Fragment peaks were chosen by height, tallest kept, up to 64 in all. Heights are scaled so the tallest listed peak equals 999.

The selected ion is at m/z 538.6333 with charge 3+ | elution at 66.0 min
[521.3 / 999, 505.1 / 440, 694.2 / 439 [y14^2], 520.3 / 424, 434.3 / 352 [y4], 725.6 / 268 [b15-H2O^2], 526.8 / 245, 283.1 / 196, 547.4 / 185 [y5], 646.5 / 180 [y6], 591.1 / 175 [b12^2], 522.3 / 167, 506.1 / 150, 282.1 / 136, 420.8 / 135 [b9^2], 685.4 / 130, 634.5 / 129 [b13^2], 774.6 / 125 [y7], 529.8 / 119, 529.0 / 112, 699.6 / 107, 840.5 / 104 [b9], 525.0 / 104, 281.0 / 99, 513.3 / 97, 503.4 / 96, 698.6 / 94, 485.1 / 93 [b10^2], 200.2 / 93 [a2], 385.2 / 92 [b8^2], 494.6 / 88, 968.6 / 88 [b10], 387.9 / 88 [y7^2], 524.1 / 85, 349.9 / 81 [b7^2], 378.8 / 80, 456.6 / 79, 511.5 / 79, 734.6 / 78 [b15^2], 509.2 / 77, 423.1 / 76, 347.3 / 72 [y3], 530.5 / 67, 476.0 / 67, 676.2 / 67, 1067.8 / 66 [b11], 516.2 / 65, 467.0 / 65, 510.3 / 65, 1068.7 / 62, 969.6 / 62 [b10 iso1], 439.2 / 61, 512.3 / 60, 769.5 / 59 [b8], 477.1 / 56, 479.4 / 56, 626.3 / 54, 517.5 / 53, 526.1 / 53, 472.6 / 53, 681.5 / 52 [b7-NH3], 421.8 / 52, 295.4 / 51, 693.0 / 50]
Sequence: NIGNIGEAAQVLSTVK
How sure: 0.99
Close rivals: n/a
Modified residues: none
Molecular formula: C69H120N20O24
Mass error: -0.2 ppm
Share of listed intensity explained: 36%
Bonds covered: 9 of 15

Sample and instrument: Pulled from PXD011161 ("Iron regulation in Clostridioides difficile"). This sample is of Clostridioides difficile 050-P50-2011 origin. Sample conditions: material: cells (cytoplasmic proteome); genotype: wild type; treatment: low iron; dose: 0.2 µM iron; time: exponential growth phase; medium: Clostridium difficile minimal medium (CDMM). The proteins were cleaved with trypsin. Data were collected with CID fragmentation on LTQ Orbitrap Elite. Low-resolution MS/MS; allow 0.5 m/z on fragment masses.